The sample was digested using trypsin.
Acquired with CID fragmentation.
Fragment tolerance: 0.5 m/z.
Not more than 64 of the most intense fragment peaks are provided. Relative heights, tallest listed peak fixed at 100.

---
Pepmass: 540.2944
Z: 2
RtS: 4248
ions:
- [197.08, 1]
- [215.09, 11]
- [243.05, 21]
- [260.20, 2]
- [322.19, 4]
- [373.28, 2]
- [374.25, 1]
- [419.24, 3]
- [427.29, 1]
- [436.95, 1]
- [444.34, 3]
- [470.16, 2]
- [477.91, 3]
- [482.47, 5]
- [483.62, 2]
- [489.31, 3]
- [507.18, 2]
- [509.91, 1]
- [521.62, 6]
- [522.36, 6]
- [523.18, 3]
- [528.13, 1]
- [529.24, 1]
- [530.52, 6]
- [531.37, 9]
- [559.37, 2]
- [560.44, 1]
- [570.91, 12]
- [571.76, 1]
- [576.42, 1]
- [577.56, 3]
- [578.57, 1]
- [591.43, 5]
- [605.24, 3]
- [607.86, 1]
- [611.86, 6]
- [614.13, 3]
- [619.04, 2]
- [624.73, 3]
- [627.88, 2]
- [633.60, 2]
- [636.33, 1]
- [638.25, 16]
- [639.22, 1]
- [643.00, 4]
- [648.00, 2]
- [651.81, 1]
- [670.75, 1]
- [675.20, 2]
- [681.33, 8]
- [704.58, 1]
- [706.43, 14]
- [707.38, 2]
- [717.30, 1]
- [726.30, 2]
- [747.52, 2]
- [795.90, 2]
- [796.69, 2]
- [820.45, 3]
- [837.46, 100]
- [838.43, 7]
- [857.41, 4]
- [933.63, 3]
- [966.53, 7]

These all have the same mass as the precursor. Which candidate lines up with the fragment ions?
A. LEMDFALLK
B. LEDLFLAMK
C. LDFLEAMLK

Answer: A
The matched b and y ions number 15 for A, 6 for B and 8 for C.

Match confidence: confident
Labelled peaks: 837.46 [y7] | 243.05 [b2] | 706.43 [y6] | 215.09 [a2] | 531.37 [parent-18(2+)] | 838.43 [y7 iso1] | 966.53 [y8] | 591.43 [y5] | 489.31 [b4] | 444.34 [y4] | 933.63 [b8] | 419.24 [y7(2+)] | 373.28 [y3]